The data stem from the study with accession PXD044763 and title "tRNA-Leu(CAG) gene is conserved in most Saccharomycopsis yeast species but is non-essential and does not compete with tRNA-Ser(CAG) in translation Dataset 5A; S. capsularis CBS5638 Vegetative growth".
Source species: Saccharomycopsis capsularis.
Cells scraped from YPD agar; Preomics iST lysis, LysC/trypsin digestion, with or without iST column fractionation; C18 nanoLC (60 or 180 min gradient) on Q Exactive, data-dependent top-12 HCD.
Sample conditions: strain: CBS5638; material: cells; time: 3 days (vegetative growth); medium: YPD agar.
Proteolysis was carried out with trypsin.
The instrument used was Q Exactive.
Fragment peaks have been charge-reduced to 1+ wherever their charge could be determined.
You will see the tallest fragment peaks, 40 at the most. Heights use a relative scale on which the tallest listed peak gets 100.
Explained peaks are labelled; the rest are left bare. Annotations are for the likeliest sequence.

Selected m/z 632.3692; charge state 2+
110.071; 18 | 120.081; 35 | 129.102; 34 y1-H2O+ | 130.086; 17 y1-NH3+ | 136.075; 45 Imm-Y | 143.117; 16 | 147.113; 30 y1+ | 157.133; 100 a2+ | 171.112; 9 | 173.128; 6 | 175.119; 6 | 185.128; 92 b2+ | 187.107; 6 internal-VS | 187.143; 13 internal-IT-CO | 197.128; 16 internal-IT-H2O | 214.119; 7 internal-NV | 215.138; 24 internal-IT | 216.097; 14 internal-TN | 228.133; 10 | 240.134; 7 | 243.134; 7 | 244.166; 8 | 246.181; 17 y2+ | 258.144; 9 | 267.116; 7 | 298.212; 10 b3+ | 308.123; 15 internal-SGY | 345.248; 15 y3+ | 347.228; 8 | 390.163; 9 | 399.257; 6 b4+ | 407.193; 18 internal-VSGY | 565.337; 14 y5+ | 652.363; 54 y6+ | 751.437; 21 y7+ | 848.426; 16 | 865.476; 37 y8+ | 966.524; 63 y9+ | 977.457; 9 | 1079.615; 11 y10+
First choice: ALITNVSGYVVK
Confidence: secure
Modified residues: none
Chemical formula: C58H98N14O17
Share of listed intensity explained: 79%
Backbone bonds with an ion: 9 of 11
Observed mass: 1262.724 Da
Residues whose order the peaks leave open: A1-L2, G8-Y9